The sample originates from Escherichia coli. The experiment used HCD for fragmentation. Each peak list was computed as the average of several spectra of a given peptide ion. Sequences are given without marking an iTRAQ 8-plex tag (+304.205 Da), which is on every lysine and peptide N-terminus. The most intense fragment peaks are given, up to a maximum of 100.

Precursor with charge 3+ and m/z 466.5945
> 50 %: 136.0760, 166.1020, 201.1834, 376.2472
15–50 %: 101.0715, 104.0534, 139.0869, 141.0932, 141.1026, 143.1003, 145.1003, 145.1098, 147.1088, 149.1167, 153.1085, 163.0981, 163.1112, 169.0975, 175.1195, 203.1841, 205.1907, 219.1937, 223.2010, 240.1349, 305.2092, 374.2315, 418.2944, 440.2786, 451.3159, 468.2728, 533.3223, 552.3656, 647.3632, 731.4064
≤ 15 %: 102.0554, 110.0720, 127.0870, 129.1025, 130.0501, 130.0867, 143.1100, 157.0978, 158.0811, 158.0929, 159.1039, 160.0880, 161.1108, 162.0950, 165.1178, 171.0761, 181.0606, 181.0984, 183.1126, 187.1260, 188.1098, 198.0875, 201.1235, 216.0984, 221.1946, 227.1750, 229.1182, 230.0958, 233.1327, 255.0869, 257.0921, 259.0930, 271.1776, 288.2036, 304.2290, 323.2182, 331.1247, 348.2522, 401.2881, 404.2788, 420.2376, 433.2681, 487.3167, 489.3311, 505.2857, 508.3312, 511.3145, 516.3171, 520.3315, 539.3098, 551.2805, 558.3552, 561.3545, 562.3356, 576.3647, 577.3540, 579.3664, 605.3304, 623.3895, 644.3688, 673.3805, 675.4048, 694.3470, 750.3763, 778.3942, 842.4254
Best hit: AYQSQDIIR - confident, 99%
Modifications: only the fixed ones | Chemical formula: C54[13C]7H100N17[15N]O19 | Protein: Formate dehydrogenase-O iron-sulfur subunit (fdoH, P0AAJ5) | Protein positions: 2-10 | Taxon: Escherichia coli | Stretches of unproven order: none
Fragment matches: Y immonium 136.08, b1 376.25, tag ion 305.21, y1 175.12, Q immonium 101.07, y6 731.41, y3 401.29, y4 516.32, b2 539.31, y1-NH3 158.09, a1 348.25, a2 511.31, y2-NH3 271.18, y2 288.20, y5 644.37, y7-NH3 842.43